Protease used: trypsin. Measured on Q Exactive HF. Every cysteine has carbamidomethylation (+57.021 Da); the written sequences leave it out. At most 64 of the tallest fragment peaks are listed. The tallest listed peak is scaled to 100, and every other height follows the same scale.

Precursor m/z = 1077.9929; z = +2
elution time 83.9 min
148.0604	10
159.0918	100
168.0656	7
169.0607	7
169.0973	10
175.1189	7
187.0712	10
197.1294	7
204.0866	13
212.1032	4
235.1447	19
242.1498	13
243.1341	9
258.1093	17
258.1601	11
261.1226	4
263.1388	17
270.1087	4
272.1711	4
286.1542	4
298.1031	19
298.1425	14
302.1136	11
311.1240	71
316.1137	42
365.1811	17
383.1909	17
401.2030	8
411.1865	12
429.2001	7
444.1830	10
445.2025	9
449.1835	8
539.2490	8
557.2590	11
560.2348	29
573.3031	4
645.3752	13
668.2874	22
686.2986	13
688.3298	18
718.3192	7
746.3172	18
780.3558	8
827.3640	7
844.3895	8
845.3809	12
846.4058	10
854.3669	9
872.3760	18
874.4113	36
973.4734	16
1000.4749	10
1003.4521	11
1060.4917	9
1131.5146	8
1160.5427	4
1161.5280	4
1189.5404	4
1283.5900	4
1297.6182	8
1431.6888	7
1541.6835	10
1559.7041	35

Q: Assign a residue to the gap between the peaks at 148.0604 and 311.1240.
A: With a residue mass of 163.0633, tyrosine (Y) matches the gap of 163.0636.

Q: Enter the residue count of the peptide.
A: Length: 17 residues.

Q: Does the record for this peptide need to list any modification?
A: No, none.

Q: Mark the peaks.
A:
  148.0604 y1
  311.1240 y2
  1283.5900 y10
  187.0712 b2
  316.1137 b3
  429.2001 b4
  557.2590 b5
  686.2986 b6
  872.3760 b7
  1000.4749 b8
  1297.6182 b11
  1559.7041 b13
  780.3558 b13^2
  169.0607 b2-H2O
  298.1031 b3-H2O
  411.1865 b4-H2O
  539.2490 b5-H2O
  668.2874 b6-H2O
  854.3669 b7-H2O
  1541.6835 b13-H2O
  401.2030 a4
  844.3895 a7
  169.0973 internal PA
  235.1447 internal VY-CO
  242.1498 internal IQ
  243.1341 internal EI
  258.1093 internal QE
  258.1601 internal WV-CO
  263.1388 internal VY
  286.1542 internal WV
  298.1425 internal PAE
  302.1136 internal DW
  449.1835 internal FDW
  560.2348 internal PAEFD
  746.3172 internal PAEFDW
  159.0918 immonium W

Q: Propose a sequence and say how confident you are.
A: EGEIQEWKPAEFDWVYE (probable, 90%)

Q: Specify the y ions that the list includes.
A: y1, y2 and y10.

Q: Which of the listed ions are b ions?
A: b2, b3, b4, b5, b6, b7, b8, b11 and b13.

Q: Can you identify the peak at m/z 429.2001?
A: The peak at m/z 429.2001 is b4: the first 4 residues (EGEI), charge 1+.

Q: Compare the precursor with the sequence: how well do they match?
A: That is an error of +6.1 ppm, since the calculated m/z is 1077.9864.